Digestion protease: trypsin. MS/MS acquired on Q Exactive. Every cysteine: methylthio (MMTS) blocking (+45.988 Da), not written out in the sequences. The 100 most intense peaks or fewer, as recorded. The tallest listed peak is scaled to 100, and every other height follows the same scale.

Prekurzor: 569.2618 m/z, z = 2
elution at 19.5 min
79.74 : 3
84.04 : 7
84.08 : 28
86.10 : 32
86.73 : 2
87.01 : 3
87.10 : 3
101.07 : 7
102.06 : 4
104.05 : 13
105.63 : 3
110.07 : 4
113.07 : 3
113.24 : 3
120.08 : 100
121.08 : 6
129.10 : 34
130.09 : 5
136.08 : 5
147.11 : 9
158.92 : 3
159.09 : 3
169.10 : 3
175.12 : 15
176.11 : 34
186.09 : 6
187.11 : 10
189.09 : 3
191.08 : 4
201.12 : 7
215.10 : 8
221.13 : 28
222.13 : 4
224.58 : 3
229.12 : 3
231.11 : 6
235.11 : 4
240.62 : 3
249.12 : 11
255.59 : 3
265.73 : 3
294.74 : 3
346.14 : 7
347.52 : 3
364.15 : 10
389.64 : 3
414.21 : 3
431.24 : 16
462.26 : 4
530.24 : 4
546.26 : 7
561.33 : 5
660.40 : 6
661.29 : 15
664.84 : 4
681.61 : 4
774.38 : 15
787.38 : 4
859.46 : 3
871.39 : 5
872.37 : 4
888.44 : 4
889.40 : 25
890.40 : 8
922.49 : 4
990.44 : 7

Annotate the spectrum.
84.04 imm(Q-NH3), 86.10 imm(L/I), 87.10 imm(L/I) isotope, 101.07 imm(Q), 120.08 imm(F), 121.08 imm(F) isotope, 175.12 y1, 201.12 internal DL-CO, 221.13 a2, 222.13 a2 isotope, 229.12 internal DL, 231.11 b2-H2O, 249.12 b2, 346.14 b3-H2O, 364.15 b3, 431.24 y3, 546.26 y4, 661.29 y5, 774.38 y6, 871.39 y7-H2O, 872.37 y7-NH3, 889.40 y7, 890.40 y7 isotope, 990.44 y8

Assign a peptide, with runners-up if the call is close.
  FTDLDDQQR - 99%

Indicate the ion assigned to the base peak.
It is imm(F) at m/z 120.08: the immonium ion of phenylalanine.

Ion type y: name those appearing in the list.
y1, y3, y4, y5, y6, y7 and y8.